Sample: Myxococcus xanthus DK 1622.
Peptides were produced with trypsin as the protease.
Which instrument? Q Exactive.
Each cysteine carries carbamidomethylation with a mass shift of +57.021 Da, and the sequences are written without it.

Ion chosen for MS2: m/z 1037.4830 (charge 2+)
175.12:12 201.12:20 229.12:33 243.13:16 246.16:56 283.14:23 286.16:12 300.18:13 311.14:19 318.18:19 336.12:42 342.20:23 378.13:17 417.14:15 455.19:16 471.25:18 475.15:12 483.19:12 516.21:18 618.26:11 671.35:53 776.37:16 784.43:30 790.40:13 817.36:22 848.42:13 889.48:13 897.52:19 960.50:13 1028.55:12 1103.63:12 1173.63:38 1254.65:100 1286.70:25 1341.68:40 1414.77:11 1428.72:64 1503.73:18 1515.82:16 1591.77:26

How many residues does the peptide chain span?
Peptide length = 19 residues.

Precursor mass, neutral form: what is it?
Neutral mass: 2072.951 Da; formula: (m/z − 1.00728) × 2.

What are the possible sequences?
GDYFYSSPEMLLGGPVDAR, probability 99%

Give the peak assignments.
[(175.12, "y1 +R"), (246.16, "y2 +A"), (671.35, "y7"), (784.43, "y8 +L"), (897.52, "y9 +L"), (1028.55, "y10 +M"), (1254.65, "y12 +PE"), (1341.68, "y13 +S"), (1428.72, "y14 +S"), (1591.77, "y15 +Y"), (336.12, "b3 +GDY"), (483.19, "b4 +F"), (455.19, "a4"), (283.14, "internal-YF-CO"), (311.14, "internal-YF")]